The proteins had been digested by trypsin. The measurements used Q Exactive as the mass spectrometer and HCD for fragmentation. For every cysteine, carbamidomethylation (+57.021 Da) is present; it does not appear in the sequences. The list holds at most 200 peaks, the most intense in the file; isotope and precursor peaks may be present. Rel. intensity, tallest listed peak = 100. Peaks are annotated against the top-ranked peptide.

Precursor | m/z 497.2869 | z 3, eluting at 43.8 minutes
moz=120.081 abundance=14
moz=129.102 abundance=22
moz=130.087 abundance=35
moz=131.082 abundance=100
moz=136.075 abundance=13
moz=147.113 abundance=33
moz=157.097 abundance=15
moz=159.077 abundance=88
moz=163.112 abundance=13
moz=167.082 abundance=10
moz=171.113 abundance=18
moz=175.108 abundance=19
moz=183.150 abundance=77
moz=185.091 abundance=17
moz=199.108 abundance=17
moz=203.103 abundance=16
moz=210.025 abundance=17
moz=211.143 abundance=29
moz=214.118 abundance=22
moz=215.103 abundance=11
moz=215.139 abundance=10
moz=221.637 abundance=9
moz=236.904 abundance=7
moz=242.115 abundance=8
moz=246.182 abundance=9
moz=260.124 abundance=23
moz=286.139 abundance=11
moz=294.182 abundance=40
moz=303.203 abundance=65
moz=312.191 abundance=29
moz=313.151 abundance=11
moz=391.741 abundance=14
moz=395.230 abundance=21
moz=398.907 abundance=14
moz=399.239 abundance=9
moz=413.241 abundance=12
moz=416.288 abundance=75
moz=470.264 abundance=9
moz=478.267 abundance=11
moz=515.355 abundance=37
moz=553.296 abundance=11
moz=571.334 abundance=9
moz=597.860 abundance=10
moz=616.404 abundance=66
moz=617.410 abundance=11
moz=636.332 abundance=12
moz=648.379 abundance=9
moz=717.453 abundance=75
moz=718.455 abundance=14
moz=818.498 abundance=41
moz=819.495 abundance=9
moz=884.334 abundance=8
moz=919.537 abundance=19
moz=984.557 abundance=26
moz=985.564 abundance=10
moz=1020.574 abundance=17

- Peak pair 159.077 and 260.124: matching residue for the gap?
  A residue mass of 101.048, that of threonine (T), matches the observed gap of 101.047.

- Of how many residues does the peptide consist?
  15 residues in total.

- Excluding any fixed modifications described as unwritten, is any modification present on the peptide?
  The answer is no.

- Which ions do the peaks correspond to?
  147.11 -> y1+; 246.18 -> y2+; 303.20 -> y3+; 416.29 -> y4+; 515.36 -> y5+; 616.40 -> y6+; 717.45 -> y7+; 818.50 -> y8+; 919.54 -> y9+; 159.08 -> b2+; 260.12 -> b3+; 470.26 -> b5+; 129.10 -> y1-H2O+; 130.09 -> y1-NH3+; 242.12 -> b3-H2O+; 553.30 -> b6-H2O+; 131.08 -> a2+; 157.10 -> internal GV; 171.11 -> internal IG; 175.11 -> internal TT-CO; 183.15 -> internal PI-CO; 185.09 -> internal TT-H2O; 199.11 -> internal TP; 203.10 -> internal TT; 211.14 -> internal PI; 215.14 -> internal IT; 294.18 -> internal TPI-H2O; 312.19 -> internal TPI; 413.24 -> internal TPIT; 617.41 -> y6+ isotope; 718.46 -> y7+ isotope; 819.50 -> y8+ isotope

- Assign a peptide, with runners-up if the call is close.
  - SATPITTTTTVIGVK (99%)

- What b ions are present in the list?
  b2, b3 and b5.

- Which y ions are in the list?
  y1, y2, y3, y4, y5, y6, y7, y8 and y9.